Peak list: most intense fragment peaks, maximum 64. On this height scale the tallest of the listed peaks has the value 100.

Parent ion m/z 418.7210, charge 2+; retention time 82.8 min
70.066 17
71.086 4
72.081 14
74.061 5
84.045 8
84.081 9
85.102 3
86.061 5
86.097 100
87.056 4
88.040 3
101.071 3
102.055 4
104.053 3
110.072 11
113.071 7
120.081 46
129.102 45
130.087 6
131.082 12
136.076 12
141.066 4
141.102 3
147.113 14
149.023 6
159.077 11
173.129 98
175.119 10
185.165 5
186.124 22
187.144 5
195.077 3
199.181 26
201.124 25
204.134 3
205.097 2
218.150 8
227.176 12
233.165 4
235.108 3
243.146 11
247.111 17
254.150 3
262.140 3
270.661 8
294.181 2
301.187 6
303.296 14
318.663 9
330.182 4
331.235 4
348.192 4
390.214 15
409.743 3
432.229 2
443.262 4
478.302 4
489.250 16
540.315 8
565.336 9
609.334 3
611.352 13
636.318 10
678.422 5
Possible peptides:
#1 TVFGAWR | likely, 75%
Observed mass: 835.427 Da
Peak labels:
70.066 17 n/a
71.086 4 n/a
72.081 14 Imm-V
74.061 5 a1
84.045 8 n/a
84.081 9 n/a
85.102 3 n/a
86.061 5 n/a
86.097 100 n/a
87.056 4 n/a
88.040 3 n/a
101.071 3 n/a
102.055 4 n/a
104.053 3 n/a
110.072 11 n/a
113.071 7 n/a
120.081 46 Imm-F
129.102 45 n/a
130.087 6 n/a
131.082 12 n/a
136.076 12 n/a
141.066 4 n/a
141.102 3 n/a
147.113 14 n/a
149.023 6 n/a
159.077 11 n/a
173.129 98 a2
175.119 10 y1
185.165 5 n/a
186.124 22 n/a
187.144 5 n/a
195.077 3 n/a
199.181 26 n/a
201.124 25 b2
204.134 3 n/a
205.097 2 n/a
218.150 8 n/a
227.176 12 n/a
233.165 4 n/a
235.108 3 n/a
243.146 11 n/a
247.111 17 n/a
254.150 3 n/a
262.140 3 n/a
270.661 8 n/a
294.181 2 n/a
301.187 6 n/a
303.296 14 n/a
318.663 9 y5(2+)
330.182 4 b3-H2O
331.235 4 n/a
348.192 4 b3
390.214 15 n/a
409.743 3 n/a
432.229 2 y3
443.262 4 n/a
478.302 4 n/a
489.250 16 y4
540.315 8 n/a
565.336 9 n/a
609.334 3 n/a
611.352 13 n/a
636.318 10 y5
678.422 5 n/a

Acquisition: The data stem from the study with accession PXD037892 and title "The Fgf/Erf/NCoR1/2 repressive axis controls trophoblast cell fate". Source species: Mus musculus. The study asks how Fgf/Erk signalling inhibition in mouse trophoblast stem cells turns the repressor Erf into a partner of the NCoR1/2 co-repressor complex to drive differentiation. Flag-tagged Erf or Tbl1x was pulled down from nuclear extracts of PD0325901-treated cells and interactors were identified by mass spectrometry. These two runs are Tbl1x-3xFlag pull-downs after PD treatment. Experimental condition: strain: TSGFP trophoblast stem cell line; material: trophoblast stem cells; genotype: Tbl1x-3xFlag overexpression; treatment: PD0325901; dose: 3 µM; extract: anti-FLAG co-immunoprecipitation of nuclear extract, on-bead digest; method: Q Exactive HF. The protease used was trypsin. MS2 fragmentation method: HCD.